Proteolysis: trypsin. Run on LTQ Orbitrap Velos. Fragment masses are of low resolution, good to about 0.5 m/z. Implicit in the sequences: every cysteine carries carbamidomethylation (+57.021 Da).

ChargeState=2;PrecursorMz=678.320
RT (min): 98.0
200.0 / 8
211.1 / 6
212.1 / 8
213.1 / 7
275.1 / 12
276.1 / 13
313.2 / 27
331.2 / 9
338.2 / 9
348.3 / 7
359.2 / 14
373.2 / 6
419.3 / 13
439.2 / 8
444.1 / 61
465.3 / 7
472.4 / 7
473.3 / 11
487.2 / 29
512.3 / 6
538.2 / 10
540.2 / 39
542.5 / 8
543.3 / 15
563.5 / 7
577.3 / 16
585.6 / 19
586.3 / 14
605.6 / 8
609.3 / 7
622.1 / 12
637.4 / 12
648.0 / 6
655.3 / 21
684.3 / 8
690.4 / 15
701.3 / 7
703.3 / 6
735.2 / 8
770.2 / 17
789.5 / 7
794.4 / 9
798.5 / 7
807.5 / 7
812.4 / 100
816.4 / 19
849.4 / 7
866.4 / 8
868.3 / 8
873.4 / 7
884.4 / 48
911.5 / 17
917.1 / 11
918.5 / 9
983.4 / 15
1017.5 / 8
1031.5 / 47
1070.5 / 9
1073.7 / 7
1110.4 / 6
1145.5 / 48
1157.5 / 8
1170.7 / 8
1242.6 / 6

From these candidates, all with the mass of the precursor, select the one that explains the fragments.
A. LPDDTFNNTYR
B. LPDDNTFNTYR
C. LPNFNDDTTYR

Selected: C, LPNFNDDTTYR. Count of matched b and y ions: 8 for A, 7 for B and 16 for C.

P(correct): 0.99
Assignments:
y2 +YR	338.2
y3 +T	439.2
y4 +T	540.2
y5 +D	655.3
y6 +D	770.2
y7 +N	884.4
y8 +F	1031.5
y9 +N	1145.5
y10 +P	1242.6
b2 +LP	211.1
b4 +NF	472.4
b5 +N	586.3
b6 +D	701.3
b7 +D	816.4
y7-H2O	866.4
b6-NH3	684.3
b7-H2O	798.5